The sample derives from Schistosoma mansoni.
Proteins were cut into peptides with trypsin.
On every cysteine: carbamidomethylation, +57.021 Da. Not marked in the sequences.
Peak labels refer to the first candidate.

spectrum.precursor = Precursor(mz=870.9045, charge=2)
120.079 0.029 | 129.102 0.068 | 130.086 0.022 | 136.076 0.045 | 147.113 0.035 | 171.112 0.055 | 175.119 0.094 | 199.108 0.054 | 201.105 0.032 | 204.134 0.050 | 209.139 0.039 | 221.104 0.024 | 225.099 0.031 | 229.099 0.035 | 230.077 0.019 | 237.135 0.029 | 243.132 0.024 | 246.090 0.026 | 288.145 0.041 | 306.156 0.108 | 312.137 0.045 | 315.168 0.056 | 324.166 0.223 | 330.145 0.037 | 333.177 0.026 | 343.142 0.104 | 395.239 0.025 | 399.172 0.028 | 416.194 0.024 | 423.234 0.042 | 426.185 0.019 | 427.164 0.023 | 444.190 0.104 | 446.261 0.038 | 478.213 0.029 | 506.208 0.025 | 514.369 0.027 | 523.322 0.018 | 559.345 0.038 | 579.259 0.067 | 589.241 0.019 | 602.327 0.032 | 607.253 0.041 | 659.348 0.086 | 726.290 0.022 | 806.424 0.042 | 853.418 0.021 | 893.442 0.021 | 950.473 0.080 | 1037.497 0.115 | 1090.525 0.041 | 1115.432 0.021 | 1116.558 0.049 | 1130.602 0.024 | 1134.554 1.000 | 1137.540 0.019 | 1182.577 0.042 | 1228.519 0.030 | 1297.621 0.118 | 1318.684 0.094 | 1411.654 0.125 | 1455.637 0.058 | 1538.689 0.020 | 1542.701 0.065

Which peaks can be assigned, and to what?
120.079 → imm F
136.076 → imm Y
171.112 → a2
175.119 → y1
199.108 → b2
201.105 → internal PM-CO
229.099 → internal PM
246.090 → internal MN
312.137 → b3-H2O
330.145 → b3
343.142 → internal PMN
416.194 → a4
426.185 → b4-H2O
427.164 → b4-NH3
444.190 → b4
506.208 → internal PMNY
579.259 → a5
589.241 → b5-H2O
602.327 → y6
607.253 → b5
659.348 → y7
806.424 → y8
893.442 → y9
950.473 → y10
1037.497 → y11
1116.558 → y12-H2O
1134.554 → y12
1297.621 → y13
1411.654 → y14
1542.701 → y15

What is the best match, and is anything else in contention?
TPMNYPSGSFGPTTAGR
Est. probability: 99%
Competing matches: none

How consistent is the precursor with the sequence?
m/z calculated: 870.9041. Resulting error: +0.4 ppm.

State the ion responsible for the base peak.
The m/z 1134.554 peak is y12, meaning the last 12 residues (PSGSFGPTTAGR), charge 1+.

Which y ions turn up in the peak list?
y1, y6, y7, y8, y9, y10, y11, y12, y13, y14 and y15.

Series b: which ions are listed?
b2, b3, b4 and b5.